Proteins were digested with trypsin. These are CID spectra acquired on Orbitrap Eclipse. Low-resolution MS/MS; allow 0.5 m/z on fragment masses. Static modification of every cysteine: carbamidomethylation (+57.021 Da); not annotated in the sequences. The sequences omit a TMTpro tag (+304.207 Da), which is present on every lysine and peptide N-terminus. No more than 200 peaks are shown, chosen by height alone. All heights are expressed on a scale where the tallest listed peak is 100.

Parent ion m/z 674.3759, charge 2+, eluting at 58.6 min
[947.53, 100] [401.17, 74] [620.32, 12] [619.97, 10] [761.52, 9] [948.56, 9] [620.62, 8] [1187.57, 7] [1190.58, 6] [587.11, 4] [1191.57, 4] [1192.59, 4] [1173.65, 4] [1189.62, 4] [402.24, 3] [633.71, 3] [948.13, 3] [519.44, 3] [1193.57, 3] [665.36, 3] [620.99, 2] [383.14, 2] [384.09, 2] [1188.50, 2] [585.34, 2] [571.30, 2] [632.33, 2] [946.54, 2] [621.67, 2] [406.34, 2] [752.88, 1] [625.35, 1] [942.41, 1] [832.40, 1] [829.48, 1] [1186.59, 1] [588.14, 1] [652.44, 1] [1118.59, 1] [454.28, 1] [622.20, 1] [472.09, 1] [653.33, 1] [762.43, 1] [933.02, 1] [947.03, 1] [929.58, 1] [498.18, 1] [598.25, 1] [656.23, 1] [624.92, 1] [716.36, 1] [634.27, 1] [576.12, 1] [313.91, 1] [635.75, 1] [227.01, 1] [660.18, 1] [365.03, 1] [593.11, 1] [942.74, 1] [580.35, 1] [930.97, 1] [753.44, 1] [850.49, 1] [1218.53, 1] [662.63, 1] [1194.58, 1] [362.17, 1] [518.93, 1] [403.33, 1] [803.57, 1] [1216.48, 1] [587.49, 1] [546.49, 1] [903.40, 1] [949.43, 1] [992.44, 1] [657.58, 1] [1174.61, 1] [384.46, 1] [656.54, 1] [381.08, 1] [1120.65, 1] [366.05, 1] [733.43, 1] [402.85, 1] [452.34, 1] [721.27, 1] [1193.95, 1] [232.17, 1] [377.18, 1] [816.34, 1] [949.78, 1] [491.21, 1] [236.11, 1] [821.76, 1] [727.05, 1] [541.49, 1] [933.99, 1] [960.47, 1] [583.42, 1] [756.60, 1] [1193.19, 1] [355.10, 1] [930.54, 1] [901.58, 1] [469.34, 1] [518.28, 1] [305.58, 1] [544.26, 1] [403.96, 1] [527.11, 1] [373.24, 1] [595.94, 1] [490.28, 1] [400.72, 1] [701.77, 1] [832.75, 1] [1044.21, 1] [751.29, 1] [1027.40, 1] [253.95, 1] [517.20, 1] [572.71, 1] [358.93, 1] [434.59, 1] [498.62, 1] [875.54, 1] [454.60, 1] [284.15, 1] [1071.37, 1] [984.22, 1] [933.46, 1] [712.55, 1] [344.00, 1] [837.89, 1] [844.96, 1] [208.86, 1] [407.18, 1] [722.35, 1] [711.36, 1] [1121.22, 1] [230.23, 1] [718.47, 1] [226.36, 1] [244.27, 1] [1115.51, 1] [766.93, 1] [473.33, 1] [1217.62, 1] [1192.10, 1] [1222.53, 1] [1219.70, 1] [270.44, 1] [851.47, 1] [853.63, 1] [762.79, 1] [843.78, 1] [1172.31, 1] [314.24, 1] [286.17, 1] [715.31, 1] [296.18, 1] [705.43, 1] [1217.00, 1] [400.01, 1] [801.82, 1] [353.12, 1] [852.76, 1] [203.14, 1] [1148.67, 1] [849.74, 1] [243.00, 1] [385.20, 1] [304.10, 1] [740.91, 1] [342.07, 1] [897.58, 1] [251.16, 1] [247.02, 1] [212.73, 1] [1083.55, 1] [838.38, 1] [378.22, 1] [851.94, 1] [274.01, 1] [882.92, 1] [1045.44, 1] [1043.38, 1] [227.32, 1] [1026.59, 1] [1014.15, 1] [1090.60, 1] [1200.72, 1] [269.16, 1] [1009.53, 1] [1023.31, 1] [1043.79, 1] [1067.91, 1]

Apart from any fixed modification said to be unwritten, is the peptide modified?
No, none.

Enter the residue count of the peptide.
9 residues in total.

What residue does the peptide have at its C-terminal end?
R, that is, arginine.

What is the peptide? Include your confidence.
TLLEADPER (99%)

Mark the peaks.
383.14 -> y3-H2O+, 401.17 -> y3+, 402.24 -> y3+ M+1, 519.44 -> b2+, 665.36 -> precursor-H2O++, 761.52 -> b4+, 762.43 -> b4+ M+1, 947.53 -> b6+, 1173.65 -> b8+, 1174.61 -> b8+ M+1